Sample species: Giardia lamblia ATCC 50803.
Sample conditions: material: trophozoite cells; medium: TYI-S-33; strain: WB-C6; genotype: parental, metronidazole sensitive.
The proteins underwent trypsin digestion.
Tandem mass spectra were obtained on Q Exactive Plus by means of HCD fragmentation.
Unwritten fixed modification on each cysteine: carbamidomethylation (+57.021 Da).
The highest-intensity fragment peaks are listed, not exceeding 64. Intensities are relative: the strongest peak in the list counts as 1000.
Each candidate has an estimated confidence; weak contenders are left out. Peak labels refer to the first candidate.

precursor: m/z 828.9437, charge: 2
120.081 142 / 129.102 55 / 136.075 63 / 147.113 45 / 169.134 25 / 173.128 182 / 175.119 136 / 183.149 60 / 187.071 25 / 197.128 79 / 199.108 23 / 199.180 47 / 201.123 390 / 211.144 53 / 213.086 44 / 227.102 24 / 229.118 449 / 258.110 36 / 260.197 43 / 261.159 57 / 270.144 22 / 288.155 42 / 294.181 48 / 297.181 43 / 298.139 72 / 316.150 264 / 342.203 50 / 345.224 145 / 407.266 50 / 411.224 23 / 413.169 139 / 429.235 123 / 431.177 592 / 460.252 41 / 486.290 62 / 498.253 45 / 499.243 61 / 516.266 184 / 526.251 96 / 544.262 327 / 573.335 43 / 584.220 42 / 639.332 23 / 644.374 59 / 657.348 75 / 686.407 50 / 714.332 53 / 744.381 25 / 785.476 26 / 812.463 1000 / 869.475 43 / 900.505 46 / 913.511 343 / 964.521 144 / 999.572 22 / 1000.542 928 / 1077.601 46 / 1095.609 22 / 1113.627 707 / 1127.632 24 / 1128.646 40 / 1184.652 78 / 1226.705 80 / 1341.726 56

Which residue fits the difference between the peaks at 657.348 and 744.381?
The interval measures 87.033 and matches serine (S), residue mass 87.032.

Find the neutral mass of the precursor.
Using (m/z − 1.00728) × 2, the mass is 1655.873 Da.

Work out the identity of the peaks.
175.119 is y1 +R, 345.224 is y3 +AV, 460.252 is y4 +D, 573.335 is y5 +L, 644.374 is y6 +A, 812.463 is y8 +PA, 913.511 is y9 +T, 1000.542 is y10 +S, 1113.627 is y11 +L, 1226.705 is y12 +I, 1341.726 is y13 +D, 229.118 is b2 +DL, 316.150 is b3 +S, 431.177 is b4 +D, 544.262 is b5 +I, 657.348 is b6 +L, 744.381 is b7 +S, 1095.609 is y11-H2O, 298.139 is b3-H2O, 413.169 is b4-H2O, 526.251 is b5-H2O, 639.332 is b6-H2O, 201.123 is a2, 288.155 is a3, 516.266 is a5, 187.071 is internal DA, 199.108 is internal TP, 270.144 is internal TPA, 342.203 is internal DIL, 429.235 is internal LSDI

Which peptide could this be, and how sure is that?
DLSDILSTPAALDAVR
How sure: confident

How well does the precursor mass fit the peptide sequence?
The error is -0.1 ppm, given a calculated m/z of 828.9438.

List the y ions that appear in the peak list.
y1, y3, y4, y5, y6, y8, y9, y10, y11, y12 and y13.

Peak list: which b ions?
b2, b3, b4, b5, b6 and b7.